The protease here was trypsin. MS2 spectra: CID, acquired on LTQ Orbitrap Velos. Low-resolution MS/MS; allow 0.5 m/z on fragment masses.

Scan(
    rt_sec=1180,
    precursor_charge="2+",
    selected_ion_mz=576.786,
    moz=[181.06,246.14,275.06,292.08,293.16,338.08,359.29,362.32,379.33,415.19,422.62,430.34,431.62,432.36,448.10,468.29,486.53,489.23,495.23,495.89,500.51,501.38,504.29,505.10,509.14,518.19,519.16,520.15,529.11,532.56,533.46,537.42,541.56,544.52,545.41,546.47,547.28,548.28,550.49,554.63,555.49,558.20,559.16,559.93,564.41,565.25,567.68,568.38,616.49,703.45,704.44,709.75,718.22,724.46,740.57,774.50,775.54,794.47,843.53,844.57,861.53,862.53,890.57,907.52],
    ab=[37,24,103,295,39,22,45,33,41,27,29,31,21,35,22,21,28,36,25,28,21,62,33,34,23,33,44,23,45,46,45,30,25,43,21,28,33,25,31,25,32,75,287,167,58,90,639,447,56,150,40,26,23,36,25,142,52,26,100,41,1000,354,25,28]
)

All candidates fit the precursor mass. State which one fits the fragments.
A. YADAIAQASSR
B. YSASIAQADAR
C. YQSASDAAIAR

Candidate C: YQSASDAAIAR. How many b and y ions match? 3 for A, 5 for B and 15 for C.

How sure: 99%
Interpreted peaks:
ion	m/z
y2	246.14
y3	359.29
y4	430.34
y5	501.38
y6	616.49
y7	703.45
y8	774.50
y9	861.53
b2	292.08
b3	379.33
b5	537.42
b8	794.47
b9	907.52
y9-H2O	843.53
b2-NH3	275.06
precursor-H2O++	567.68
y7 M+1	704.44
y8 M+1	775.54
y9 M+1	862.53